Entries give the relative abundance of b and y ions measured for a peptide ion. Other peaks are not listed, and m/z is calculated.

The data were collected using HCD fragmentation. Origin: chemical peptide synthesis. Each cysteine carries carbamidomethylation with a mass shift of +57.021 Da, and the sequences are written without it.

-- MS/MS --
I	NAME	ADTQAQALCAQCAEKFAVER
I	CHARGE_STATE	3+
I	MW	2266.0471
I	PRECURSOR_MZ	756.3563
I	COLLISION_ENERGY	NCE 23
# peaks
(175.1190 16) "y1",
(187.0713 60) "b2",
(288.1190 78) "b3",
(375.2189 15) "y6++",
(416.1776 109) "b4",
(487.2147 249) "b5",
(555.2740 23) "y9++",
(615.2733 126) "b6",
(619.3033 53) "y10++",
(654.8219 100) "y11++",
(686.3104 103) "b7",
(734.8372 430) "y12++",
(791.3793 534) "y13++",
(799.3945 52) "b8",
(826.8978 757) "y14++",
(890.9271 970) "y15++",
(926.4456 1000) "y16++",
(982.4537 67) "b18++",
(990.4749 173) "y17++",
(1040.9988 100) "y18++"

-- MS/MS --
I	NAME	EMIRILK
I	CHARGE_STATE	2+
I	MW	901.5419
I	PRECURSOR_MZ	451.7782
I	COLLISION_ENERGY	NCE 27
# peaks
(147.1128 962) "y1",
(260.1969 264) "y2",
(261.0904 217) "b2",
(265.6414 22) "b4++",
(321.7367 70) "y5++",
(322.1834 78) "b5++",
(373.2809 100) "y3",
(378.7255 14) "b6++",
(387.2569 344) "y6++",
(529.3820 333) "y4",
(530.2755 228) "b4",
(642.4661 861) "y5",
(643.3596 427) "b5",
(756.4437 1000) "b6",
(773.5066 201) "y6"

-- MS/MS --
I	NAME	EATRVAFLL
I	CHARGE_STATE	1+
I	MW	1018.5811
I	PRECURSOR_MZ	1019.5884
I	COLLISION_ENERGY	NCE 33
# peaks
(201.0870 118) "b2",
(302.1347 64) "b3",
(458.2358 1000) "b4",
(557.3042 219) "b5",
(628.3413 262) "b6",
(718.4610 191) "y6",
(775.4097 491) "b7",
(819.5087 144) "y7",
(888.4938 993) "b8",
(890.5458 972) "y8"

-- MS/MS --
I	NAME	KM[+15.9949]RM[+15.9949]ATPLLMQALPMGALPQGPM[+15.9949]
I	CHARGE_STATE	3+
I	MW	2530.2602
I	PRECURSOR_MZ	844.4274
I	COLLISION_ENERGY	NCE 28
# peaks
(166.0532 226) "y1",
(263.1060 1000) "y2",
(320.1275 641) "y3",
(448.1860 56) "y4",
(481.2515 57) "b8++",
(545.2388 971) "y5",
(603.3138 37) "b10++",
(658.3229 54) "y6",
(667.3431 75) "b11++",
(702.8616 247) "b12++",
(759.4037 417) "b13++",
(873.4503 44) "b15++",
(901.9611 52) "b16++",
(937.4796 255) "b17++",
(994.0216 628) "b18++",
(1014.4747 186) "y10",
(1042.5480 39) "b19++",
(1074.5798 90) "b9",
(1106.5773 262) "b20++",
(1135.0880 219) "b21++",
(1517.8000 99) "b13"